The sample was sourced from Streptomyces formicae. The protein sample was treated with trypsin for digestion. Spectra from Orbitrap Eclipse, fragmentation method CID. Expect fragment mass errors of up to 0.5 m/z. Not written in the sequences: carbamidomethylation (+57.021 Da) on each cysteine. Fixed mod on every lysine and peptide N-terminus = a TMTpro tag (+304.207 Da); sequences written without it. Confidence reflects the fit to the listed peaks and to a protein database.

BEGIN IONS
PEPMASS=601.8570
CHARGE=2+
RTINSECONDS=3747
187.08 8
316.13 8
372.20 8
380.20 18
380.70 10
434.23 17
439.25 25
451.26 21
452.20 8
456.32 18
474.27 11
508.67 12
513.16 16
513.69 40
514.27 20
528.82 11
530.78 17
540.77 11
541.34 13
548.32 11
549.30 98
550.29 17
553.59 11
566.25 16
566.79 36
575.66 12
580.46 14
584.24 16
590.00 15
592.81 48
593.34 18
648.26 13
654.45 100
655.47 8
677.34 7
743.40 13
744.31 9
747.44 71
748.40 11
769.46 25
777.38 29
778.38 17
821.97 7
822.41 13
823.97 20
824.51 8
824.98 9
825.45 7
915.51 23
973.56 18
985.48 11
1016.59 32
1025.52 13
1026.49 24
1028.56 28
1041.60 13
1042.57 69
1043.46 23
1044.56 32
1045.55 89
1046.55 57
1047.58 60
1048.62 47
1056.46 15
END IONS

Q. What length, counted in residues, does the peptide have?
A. Number of residues: 8.

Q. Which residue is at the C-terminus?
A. R = arginine.

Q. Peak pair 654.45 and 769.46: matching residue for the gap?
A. The interval measures 115.01 and matches aspartate (D), residue mass 115.03.

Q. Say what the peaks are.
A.
| m/z | ion |
|---|---|
| 456.32 | y4 |
| 654.45 | y6 +VV |
| 769.46 | y7 +D |
| 434.23 | b1 +E |
| 549.30 | b2 +D |
| 648.26 | b3 +V |
| 747.44 | b4 +V |
| 915.51 | b6 +PA |
| 1028.56 | b7 +L |
| 439.25 | y4-NH3 |
| 592.81 | prec-H2O^2 |
| 550.29 | b2+i |
| 655.47 | y6+i |
| 748.40 | b4+i |

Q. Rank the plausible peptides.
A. EDVVPALR (0.99)

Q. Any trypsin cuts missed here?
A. Missed cleavages: none.

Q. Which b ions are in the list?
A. b1, b2, b3, b4, b6 and b7.